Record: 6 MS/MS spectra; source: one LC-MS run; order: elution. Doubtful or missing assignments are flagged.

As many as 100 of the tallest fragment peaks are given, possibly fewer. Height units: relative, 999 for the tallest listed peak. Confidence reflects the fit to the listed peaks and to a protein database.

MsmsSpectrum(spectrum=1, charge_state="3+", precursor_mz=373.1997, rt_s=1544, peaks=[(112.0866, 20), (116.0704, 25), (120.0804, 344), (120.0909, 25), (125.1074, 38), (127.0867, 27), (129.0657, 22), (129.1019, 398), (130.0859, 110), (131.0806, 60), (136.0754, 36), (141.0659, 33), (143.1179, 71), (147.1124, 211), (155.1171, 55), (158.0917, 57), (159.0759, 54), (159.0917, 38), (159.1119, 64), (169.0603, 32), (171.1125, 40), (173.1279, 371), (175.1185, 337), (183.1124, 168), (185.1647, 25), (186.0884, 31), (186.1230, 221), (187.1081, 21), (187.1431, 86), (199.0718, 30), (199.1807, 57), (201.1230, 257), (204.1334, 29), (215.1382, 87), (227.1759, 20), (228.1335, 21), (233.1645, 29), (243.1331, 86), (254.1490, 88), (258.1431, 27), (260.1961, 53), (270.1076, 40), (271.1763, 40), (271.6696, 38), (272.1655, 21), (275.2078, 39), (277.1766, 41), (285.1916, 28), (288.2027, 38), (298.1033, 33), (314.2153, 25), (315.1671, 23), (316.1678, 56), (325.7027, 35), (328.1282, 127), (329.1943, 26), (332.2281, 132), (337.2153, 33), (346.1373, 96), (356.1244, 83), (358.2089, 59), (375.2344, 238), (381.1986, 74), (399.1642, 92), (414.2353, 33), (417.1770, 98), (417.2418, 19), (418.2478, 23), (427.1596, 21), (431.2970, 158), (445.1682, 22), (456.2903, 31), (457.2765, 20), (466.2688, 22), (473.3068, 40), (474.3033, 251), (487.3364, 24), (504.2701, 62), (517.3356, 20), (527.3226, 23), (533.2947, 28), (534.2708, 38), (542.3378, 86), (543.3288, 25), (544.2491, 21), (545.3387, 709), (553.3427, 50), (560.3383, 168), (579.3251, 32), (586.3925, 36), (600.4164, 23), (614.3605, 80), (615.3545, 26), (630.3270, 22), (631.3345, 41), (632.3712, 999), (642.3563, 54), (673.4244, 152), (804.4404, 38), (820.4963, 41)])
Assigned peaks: 120.0804 [immonium F], 129.1019 [y1-H2O], 130.0859 [y1-NH3], 141.0659 [a2], 147.1124 [y1], 169.0603 [b2], 270.1076 [a3], 271.6696 [y5-H2O++], 275.2078 [y2], 298.1033 [b3], 332.2281 [y3], 337.2153 [y6++], 417.1770 [a4], 427.1596 [b4-H2O], 431.2970 [y4], 445.1682 [b4], 466.2688 [y8-H2O++], 560.3383 [y5], 673.4244 [y6], 820.4963 [y7]
Best hit: AN[Ammonia-loss]EFLEVGKK
How sure: moderate

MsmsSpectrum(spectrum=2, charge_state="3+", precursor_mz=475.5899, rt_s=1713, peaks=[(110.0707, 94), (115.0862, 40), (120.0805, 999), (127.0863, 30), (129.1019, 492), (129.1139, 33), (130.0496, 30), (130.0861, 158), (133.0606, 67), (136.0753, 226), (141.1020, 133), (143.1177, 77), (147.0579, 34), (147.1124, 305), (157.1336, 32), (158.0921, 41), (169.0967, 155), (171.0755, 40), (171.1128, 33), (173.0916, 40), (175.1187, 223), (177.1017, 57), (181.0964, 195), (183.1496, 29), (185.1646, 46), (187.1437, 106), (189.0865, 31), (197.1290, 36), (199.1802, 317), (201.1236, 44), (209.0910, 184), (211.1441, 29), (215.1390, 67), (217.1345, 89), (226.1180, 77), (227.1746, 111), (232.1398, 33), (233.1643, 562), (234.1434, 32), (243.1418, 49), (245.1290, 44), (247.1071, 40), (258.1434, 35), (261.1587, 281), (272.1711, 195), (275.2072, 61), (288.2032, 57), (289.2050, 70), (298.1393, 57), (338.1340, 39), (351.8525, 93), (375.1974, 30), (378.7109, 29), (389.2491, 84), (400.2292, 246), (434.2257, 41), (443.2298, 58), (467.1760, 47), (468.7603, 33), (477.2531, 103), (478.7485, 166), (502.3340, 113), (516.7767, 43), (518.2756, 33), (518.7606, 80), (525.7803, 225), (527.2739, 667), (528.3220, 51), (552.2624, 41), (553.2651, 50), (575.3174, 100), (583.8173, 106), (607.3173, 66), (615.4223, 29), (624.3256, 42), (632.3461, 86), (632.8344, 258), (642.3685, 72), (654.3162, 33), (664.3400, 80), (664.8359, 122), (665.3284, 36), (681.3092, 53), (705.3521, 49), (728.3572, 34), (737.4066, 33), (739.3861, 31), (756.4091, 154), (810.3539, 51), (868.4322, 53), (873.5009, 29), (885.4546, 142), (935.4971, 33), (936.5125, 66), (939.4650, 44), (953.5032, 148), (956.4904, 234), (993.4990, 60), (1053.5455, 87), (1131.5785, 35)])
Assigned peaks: 129.1019 [y1-H2O], 130.0861 [y1-NH3], 147.1124 [y1], 187.1437 [a2], 197.1290 [b2-H2O], 215.1390 [b2], 275.2072 [y2], 389.2491 [y3], 502.3340 [y4], 552.2624 [b5], 615.4223 [y5], 681.3092 [b6], 810.3539 [b7], 873.5009 [y7]
Best hit: LTPE[Dehydrated]EEEILNKK
How sure: very low
Next best: LTPEE[Dehydrated]EEILNKK (very low); LT[Dehydrated]PEEEEILNKK (very low)
Too few site-determining ions to place the modification firmly.

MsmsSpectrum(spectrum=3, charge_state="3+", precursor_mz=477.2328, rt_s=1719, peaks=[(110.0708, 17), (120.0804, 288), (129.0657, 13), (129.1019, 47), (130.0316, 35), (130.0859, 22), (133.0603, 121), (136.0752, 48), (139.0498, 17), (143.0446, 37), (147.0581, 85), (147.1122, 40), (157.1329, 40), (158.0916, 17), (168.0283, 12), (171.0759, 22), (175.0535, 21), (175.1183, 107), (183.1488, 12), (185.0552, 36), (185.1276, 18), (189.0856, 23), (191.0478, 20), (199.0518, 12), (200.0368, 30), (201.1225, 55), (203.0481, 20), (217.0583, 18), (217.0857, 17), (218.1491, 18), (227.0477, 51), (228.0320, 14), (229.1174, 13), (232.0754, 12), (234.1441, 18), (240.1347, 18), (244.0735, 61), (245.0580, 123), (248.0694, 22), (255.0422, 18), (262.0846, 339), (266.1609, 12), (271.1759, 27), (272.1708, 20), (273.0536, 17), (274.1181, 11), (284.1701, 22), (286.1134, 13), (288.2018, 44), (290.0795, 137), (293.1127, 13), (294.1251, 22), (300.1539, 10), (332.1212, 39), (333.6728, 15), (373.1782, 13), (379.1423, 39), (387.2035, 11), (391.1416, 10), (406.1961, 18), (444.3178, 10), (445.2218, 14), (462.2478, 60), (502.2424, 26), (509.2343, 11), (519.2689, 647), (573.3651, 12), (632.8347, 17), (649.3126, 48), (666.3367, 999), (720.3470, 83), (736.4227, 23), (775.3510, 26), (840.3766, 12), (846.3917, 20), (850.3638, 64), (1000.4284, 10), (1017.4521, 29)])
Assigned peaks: 110.0708 [immonium H], 129.1019 [y1-H2O], 130.0859 [y1-NH3], 147.1122 [y1], 157.1329 [a2], 185.1276 [b2], 266.1609 [y2-H2O], 284.1701 [y2], 300.1539 [b3], 509.2343 [y8++], 775.3510 [y5], 846.3917 [y6], 1000.4284 [y8-NH3], 1017.4521 [y8]
Best hit: IADLGNAC[+71.0371]W[+31.9898]VHK
How sure: low

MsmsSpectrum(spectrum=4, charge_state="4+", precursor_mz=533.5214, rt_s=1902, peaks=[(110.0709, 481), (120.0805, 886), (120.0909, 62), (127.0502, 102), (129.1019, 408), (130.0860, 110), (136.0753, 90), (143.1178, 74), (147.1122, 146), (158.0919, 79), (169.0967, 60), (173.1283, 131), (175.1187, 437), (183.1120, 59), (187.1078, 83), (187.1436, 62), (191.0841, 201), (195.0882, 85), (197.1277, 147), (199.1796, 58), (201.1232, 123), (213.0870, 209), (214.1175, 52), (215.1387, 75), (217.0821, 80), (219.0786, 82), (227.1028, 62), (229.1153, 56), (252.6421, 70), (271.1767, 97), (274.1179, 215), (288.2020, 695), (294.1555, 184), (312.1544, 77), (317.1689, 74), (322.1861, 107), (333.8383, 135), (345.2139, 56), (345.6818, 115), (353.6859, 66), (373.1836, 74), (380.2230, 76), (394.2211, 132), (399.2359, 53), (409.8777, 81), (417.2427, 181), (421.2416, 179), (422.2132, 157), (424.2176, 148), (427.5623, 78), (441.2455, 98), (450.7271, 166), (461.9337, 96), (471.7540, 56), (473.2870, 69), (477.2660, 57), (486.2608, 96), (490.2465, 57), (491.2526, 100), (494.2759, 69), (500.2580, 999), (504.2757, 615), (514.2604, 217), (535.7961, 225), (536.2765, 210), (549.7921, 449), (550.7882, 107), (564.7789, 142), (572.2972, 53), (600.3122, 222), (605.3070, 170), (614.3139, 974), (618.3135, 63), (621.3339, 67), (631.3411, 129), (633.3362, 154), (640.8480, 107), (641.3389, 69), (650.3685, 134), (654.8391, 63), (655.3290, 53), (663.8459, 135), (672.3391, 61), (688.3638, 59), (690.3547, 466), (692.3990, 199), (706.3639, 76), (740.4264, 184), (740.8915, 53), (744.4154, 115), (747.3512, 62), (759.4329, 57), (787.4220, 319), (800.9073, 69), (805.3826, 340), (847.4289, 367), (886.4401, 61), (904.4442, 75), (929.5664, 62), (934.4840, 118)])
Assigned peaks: no assignments
Best hit: not identified

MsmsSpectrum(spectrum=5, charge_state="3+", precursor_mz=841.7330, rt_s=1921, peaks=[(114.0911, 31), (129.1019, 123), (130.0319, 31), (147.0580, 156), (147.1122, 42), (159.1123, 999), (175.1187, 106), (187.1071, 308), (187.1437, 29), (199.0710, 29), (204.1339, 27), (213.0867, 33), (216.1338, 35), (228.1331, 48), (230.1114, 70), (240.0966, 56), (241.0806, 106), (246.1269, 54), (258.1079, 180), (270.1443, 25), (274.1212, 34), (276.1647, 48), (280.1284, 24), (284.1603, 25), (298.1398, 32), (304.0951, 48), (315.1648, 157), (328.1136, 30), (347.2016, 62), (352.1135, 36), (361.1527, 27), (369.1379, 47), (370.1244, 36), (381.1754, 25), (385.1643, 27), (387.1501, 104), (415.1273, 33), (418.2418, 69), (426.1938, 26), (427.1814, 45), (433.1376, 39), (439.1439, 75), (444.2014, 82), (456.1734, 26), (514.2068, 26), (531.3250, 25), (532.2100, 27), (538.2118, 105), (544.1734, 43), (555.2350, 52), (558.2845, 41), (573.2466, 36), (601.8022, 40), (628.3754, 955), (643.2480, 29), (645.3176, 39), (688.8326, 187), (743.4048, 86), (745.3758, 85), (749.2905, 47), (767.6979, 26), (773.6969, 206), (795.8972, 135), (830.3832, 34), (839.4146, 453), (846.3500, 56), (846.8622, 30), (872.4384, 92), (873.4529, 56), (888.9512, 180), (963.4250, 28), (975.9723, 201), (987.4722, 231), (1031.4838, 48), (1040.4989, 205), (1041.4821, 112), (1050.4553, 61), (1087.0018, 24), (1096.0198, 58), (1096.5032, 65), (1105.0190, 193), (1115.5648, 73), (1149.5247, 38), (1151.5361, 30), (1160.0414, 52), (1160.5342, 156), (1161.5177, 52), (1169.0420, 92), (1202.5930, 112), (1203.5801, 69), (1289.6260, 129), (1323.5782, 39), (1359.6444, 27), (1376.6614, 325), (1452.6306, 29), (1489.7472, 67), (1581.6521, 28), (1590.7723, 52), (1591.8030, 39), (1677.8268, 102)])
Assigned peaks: 159.1123 [a2], 175.1187 [y1], 187.1071 [b2], 213.0867 [int. DP], 216.1338 [int. SK], 228.1331 [int. VQ], 230.1114 [int. QE-CO], 240.0966 [int. QE-H2O], 246.1269 [int. C[+71.0371]V-CO], 258.1079 [int. QE], 274.1212 [int. C[+71.0371]V], 276.1647 [y2], 298.1398 [b3-NH3], 304.0951 [int. EC[+71.0371]], 315.1648 [b3], 347.2016 [y3], 361.1527 [int. C[+71.0371]VS], 369.1379 [int. QEE-H2O], 387.1501 [int. QEE], 415.1273 [int. EEC[+71.0371]-H2O], 418.2418 [y4], 426.1938 [b4-H2O], 427.1814 [b4-NH3], 433.1376 [int. EEC[+71.0371]], 444.2014 [b4], 531.3250 [y5], 555.2350 [b5-H2O], 558.2845 [y10++], 573.2466 [b5], 601.8022 [y11++], 628.3754 [y6], 645.3176 [y12++], 688.8326 [y13++], 743.4048 [y7], 745.3758 [y14++], 795.8972 [y15++], 839.4146 [y16++], 846.3500 [b7], 872.4384 [y8], 888.9512 [y17++], 975.9723 [y18++], 987.4722 [y9], 1031.4838 [y19-H2O++], 1040.4989 [y19++], 1096.0198 [y20-H2O++], 1096.5032 [y20-NH3++], 1105.0190 [y20++], 1115.5648 [y10], 1160.0414 [y21-H2O++], 1160.5342 [y21-NH3++], 1169.0420 [y21++], 1202.5930 [y11], 1289.6260 [y12], 1359.6444 [y13-NH3], 1376.6614 [y13], 1489.7472 [y14], 1590.7723 [y15], 1677.8268 [y16]
Best hit: SVQEEC[+71.0371]VSTISSSKDEDPLAATR
How sure: high
From protein: tRNA methyltransferase 10 homolog C (TRMT10C, Q7L0Y3)

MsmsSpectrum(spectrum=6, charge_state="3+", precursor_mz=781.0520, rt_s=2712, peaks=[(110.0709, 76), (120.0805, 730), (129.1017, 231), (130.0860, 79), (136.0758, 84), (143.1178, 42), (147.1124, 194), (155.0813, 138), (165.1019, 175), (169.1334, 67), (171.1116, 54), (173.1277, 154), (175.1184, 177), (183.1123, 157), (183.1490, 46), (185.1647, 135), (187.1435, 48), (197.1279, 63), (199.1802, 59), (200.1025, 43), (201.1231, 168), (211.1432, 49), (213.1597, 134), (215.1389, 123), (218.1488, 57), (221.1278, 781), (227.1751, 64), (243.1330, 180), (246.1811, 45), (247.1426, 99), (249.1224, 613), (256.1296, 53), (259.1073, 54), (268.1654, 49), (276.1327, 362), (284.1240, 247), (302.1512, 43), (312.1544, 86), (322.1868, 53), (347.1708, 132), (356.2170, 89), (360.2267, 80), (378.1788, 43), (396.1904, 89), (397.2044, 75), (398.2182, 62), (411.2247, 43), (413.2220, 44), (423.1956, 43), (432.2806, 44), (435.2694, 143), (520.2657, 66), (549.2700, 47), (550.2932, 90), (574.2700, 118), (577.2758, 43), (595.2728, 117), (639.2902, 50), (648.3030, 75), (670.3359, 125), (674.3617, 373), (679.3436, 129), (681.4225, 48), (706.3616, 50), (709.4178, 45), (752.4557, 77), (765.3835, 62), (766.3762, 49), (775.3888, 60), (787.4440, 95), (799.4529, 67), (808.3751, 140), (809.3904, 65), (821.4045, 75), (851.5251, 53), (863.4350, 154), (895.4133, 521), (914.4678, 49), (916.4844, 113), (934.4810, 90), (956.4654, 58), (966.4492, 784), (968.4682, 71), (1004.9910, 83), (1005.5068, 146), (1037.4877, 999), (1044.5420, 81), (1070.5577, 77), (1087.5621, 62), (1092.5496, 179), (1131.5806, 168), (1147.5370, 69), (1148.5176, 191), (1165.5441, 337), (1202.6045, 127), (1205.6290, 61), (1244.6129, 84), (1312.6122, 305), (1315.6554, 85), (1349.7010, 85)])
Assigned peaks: 110.0709 [immonium H], 129.1017 [y1-H2O], 130.0860 [y1-NH3], 147.1124 [y1], 173.1277 [a2], 183.1123 [b2-H2O], 201.1231 [b2], 218.1488 [y2], 432.2806 [y4], 765.3835 [y14++], 799.4529 [y7], 863.4350 [y16++], 914.4678 [y8], 956.4654 [y18++], 1004.9910 [y19++], 1070.5577 [y10], 1244.6129 [y11], 1315.6554 [y12]
Best hit: VTMPGEPVDVAC[+71.0371]GVDHMVTLAK selected as M+1
How sure: high
From protein: RCC1-like G exchanging factor-like protein (RCC1L, Q96I51)

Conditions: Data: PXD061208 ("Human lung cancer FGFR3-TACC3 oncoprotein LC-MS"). Sample origin: Homo sapiens. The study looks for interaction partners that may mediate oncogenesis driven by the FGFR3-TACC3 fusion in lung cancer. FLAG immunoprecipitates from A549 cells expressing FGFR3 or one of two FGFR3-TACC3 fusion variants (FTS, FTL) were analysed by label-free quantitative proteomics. Sample conditions: strain: A549; material: cell lysate immunoprecipitate; genotype: FGFR3 overexpression; extract: anti-FLAG immunoprecipitation. Digestion: trypsin. Setup: Orbitrap Exploris 480, HCD.